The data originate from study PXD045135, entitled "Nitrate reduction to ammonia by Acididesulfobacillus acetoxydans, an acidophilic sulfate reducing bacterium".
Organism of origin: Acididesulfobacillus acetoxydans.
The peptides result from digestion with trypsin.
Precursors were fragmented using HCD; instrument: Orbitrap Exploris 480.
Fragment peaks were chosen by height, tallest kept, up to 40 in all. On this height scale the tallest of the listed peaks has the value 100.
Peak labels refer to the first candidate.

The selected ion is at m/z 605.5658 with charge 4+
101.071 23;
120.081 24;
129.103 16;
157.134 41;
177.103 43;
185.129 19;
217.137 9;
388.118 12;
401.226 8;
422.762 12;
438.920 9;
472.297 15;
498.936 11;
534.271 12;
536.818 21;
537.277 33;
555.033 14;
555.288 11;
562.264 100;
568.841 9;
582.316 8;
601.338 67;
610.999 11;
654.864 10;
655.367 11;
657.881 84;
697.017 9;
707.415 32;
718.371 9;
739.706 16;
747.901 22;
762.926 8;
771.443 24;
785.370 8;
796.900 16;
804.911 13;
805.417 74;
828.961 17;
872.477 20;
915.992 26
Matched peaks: 101.071 is Imm-Q, 157.134 is a2, 185.129 is b2, 401.226 is y11³⁺, 422.762 is y8²⁺, 438.920 is y12³⁺, 472.297 is y9²⁺, 536.818 is y10²⁺, 601.338 is y11²⁺, 610.999 is y17³⁺, 657.881 is y12²⁺, 707.415 is y13²⁺, 762.926 is y14-NH3²⁺, 771.443 is y14²⁺, 828.961 is y15²⁺, 872.477 is y16²⁺, 915.992 is y17²⁺
Best hit: ALQEM[Oxidation]SSDQVIEEVKASGLRGR
Certainty: 0.99
Error: +6.9 ppm
Explained intensity: 47%
Bond coverage: 11 of 21
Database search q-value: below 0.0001
Protein: NADH:ubiquinone reductase (H+-translocating) (DEACI_0615, A0A8S0WF70)
Location: 203-224
Order taken from the database: A1-L2, Q3-M5, K15-R22